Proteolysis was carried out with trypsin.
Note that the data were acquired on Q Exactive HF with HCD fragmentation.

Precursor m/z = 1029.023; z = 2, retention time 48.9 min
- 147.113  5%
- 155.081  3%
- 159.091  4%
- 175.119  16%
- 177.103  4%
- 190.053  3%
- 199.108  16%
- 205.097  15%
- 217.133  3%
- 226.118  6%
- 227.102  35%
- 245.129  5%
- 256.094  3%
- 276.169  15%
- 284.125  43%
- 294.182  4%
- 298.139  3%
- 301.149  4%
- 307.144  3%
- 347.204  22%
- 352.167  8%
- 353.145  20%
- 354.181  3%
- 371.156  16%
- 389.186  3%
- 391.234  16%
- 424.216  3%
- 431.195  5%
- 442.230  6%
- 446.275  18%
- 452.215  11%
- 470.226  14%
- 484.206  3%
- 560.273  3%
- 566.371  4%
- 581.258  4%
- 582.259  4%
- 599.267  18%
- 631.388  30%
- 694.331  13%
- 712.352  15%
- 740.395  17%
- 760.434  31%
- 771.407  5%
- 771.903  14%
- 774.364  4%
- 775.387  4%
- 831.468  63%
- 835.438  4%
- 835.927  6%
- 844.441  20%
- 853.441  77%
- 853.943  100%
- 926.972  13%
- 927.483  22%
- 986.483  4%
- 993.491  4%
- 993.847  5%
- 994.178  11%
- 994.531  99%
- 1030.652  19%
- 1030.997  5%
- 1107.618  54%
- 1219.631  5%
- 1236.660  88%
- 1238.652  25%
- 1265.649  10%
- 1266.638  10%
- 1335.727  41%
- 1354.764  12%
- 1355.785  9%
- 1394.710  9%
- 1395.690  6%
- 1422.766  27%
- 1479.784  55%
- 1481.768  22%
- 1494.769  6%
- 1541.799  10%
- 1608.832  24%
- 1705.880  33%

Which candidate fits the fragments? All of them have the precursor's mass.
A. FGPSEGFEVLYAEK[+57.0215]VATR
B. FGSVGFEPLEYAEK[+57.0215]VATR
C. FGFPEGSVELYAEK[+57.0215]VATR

FGFPEGSVELYAEK[+57.0215]VATR (C).

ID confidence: highly likely
Interpreted peaks:
- 175.119: y1
- 276.169: y2
- 347.204: y3
- 446.275: y4
- 631.388: y5
- 760.434: y6
- 831.468: y7
- 994.531: y8
- 1107.618: y9
- 1236.660: y10
- 1335.727: y11
- 1422.766: y12
- 1479.784: y13
- 740.395: y13^2
- 1608.832: y14
- 1705.880: y15
- 853.441: y15^2
- 926.972: y16^2
- 205.097: b2
- 352.167: b3
- 1219.631: y10-NH3
- 844.441: y15-H2O^2
- 177.103: a2
- 199.108: PE-CO internal
- 217.133: FP-CO internal
- 227.102: PE internal
- 245.129: FP internal
- 284.125: PEG internal
- 371.156: PEGS internal
- 431.195: GFPE internal
- 470.226: PEGSV internal
- 599.267: PEGSVE internal
- 853.943: y15^2 M+1